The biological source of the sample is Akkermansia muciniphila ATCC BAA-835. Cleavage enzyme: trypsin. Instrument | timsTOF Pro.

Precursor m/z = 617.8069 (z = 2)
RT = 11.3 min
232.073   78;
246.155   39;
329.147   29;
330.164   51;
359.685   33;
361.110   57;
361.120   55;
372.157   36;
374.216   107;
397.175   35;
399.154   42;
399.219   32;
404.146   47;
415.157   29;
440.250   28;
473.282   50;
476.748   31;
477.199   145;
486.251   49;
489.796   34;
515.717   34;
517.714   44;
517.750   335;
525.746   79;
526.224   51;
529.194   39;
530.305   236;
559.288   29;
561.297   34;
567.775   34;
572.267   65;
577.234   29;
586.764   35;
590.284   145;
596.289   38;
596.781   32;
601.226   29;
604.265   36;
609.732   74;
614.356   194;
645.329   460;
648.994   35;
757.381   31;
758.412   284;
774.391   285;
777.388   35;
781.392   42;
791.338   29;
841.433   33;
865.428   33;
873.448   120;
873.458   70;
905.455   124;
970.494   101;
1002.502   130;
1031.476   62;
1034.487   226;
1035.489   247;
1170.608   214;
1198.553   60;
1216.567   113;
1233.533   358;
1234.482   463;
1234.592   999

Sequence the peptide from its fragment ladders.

With a charge of 2+, the precursor at m/z 617.8069 amounts to 1233.599 Da as a neutral molecule.

y series read C-terminus first; origin at water plus a proton (19.018):
y2 246.155: +227.137 = a gap, perhaps A + R, or L/I + N, or Q + V
y3 374.216: +128.061 = Q
y4 473.282: +99.066 = V
y5 530.305: +57.023 = G
y6 645.329: +115.024 = D
y7 758.412: +113.083 = L/I
y8 905.455: +147.043 = M(+15.99)
y9 1034.487: +129.032 = E
Step from the final y ion to the whole peptide (MH+): 200.12 = a gap, perhaps L/I + S, or T + V

Here is the b series, read from the N-terminus and starting from a proton (1.007):
b? 330.164: +329.157 = residues left unassigned
b? 477.199: +147.035 = M(+15.99)
b? 590.284: +113.085 = L/I

The steps fix [gap 200.12]EM(+15.99)LDGVQ[gap 227.137], where a mass stands for residues that they leave open. I and L are not distinguished.

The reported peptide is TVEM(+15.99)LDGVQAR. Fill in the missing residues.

200.12 Da is TV, whose residues add up to 200.116.
227.137 Da is AR, whose residues add up to 227.138.
Calculated mass 1233.602 Da; observed 1233.599 Da.

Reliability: 99%
Fragment assignments: 645.329 [y6]; 517.750 [y9^2]; 758.412 [y7]; 1035.489 [y9+i]; 530.305 [y5]; 1034.487 [y9]; 590.284 [b5]; 477.199 [b4]; 905.455 [y8]; 374.216 [y3]; 970.494 [y9-CH4SO]; 572.267 [b5-H2O]; 330.164 [b3]; 473.282 [y4]; 246.155 [y2]
Probable co-eluting peptide: C(+57.02)AEVC(+57.02)PTGAIR/2 at m/z 617.29, with 232.073 [b2]; 361.120 [b3]; 774.391 [y7]; 873.458 [y8]; 1002.502 [y9]